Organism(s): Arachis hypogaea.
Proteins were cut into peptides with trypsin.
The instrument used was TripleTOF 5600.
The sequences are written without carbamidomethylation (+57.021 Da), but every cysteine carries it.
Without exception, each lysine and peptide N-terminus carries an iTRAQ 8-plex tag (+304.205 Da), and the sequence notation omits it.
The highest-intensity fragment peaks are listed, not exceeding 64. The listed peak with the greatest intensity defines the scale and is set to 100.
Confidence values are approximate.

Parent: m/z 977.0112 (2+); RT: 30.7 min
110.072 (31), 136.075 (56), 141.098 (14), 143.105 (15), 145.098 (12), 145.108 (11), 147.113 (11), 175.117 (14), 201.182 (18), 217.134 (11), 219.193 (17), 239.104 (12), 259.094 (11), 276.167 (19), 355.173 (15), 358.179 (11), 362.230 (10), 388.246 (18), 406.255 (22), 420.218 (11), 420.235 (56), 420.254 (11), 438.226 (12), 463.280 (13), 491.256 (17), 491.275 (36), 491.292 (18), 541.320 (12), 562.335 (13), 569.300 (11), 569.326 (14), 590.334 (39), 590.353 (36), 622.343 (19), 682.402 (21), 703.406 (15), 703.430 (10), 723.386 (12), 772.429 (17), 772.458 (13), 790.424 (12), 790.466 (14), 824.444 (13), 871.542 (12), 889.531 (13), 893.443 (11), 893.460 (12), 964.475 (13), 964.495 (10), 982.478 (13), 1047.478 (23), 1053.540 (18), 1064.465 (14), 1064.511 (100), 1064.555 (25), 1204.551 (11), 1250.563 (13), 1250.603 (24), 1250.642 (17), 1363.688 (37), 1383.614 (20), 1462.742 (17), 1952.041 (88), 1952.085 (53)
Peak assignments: 136.075 = imm. Y, 175.117 = y1, 420.235 = b1, 463.280 = a2, 491.275 = b2, 590.353 = b3, 703.430 = b4, 723.386 = y13-NH3(2+), 772.458 = b5-H2O, 790.466 = b5, 889.531 = b6, 1047.478 = y9-NH3, 1064.511 = y9, 1250.603 = y11, 1363.688 = y12, 1462.742 = y13
Sequence: DAVISVPPYFGQAER, 0.99
Calculated monoisotopic mass: 1952.0310 Da; Mass error: -11.9 ppm; Matched intensity: 36%; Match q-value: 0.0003; Measured neutral mass: 1952.008 Da; Order taken from the database: P7-E14